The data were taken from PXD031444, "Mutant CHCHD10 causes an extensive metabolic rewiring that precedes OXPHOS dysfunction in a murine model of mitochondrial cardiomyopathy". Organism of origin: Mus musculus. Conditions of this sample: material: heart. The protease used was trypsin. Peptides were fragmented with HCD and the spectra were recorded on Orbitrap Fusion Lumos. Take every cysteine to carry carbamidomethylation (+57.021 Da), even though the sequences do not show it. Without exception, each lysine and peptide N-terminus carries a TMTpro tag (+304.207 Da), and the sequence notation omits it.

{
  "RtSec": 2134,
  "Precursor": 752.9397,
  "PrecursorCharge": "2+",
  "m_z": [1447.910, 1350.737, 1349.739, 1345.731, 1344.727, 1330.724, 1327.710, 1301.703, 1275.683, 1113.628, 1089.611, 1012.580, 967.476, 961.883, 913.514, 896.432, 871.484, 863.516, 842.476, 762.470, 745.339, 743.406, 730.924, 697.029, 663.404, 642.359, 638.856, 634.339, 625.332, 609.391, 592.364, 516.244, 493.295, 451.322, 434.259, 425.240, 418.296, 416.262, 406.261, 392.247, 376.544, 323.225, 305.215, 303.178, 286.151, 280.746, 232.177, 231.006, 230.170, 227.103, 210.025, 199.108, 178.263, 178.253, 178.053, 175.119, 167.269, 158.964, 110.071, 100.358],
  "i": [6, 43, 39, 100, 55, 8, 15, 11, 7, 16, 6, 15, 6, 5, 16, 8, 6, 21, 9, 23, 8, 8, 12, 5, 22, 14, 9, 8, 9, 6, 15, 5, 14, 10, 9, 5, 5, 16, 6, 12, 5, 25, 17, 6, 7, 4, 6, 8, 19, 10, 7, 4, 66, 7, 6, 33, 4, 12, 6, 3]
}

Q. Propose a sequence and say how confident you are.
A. STVAVTPEIQR - secure, 99%

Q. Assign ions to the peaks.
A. 175.119 [y1] | 762.470 [b5] | 663.404 [b4] | 863.516 [b6] | 305.215 [intact tag] | 1113.628 [y10] | 416.262 [y3] | 913.514 [y8] | 1012.580 [y9] | 592.364 [b3] | 493.295 [b2] | 642.359 [y5] | 392.247 [b1] | 625.332 [y5-NH3] | 842.476 [y7] | 743.406 [y6] | 286.151 [y2-NH3] | 303.178 [y2] | 1089.611 [b8]

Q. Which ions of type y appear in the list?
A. y1, y2, y3, y5, y6, y7, y8, y9 and y10.

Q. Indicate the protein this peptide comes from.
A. Nebulette (Nebl, B7ZCI2), residues 572 to 582.

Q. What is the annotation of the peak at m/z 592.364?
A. m/z 592.364 represents b3, namely the first 3 residues (STV), charge 1+.

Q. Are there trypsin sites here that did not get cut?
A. None were missed.